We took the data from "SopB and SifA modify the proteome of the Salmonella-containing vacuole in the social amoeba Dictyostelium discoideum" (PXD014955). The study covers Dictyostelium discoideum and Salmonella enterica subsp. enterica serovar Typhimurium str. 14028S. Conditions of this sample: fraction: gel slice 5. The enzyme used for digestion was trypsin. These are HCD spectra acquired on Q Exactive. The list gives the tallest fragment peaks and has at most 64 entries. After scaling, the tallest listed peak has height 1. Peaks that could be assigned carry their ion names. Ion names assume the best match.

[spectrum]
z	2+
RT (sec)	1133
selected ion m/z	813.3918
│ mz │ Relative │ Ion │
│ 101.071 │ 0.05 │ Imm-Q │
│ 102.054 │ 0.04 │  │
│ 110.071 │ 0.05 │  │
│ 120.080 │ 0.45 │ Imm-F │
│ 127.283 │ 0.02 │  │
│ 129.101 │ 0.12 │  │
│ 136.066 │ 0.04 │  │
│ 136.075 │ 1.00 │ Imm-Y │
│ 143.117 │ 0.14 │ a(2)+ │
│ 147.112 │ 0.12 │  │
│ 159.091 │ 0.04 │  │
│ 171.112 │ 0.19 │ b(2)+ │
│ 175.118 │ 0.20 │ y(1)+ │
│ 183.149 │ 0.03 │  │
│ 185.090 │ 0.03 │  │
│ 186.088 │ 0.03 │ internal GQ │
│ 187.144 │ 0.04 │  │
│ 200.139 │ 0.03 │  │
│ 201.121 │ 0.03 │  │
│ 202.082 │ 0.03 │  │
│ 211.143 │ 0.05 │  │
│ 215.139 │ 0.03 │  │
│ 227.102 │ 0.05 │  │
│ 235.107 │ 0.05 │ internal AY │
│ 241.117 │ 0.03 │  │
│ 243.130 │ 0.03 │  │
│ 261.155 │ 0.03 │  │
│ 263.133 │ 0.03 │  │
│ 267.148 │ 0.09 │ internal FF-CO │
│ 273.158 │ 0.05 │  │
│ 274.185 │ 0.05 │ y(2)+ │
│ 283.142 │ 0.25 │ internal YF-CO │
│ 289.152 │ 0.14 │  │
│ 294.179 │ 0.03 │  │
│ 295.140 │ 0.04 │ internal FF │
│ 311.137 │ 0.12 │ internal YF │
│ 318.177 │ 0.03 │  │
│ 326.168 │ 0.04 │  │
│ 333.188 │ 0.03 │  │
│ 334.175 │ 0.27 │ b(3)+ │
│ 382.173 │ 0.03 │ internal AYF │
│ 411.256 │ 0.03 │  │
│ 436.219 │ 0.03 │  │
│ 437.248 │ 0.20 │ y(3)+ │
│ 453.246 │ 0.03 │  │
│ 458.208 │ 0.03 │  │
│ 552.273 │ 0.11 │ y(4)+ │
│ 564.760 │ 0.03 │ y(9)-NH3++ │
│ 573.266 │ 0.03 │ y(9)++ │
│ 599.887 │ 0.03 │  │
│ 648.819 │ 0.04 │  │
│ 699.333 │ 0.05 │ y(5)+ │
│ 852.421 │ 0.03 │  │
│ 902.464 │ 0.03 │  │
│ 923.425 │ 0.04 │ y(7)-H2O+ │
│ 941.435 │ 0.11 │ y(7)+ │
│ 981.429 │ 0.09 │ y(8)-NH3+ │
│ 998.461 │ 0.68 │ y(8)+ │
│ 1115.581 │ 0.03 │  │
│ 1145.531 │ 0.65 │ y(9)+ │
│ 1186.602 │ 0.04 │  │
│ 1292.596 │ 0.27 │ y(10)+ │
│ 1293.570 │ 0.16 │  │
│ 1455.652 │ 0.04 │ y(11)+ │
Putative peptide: VAYFFGQNFDYVR [0.99]
Precursor mass error: +1.0 ppm
Matched intensity: 76%
Cleavages seen: 10 of 12
Organism: Dictyostelium discoideum
Neutral mass: 1624.769 Da
Stretches of unproven order: V1-A2, Q7-N8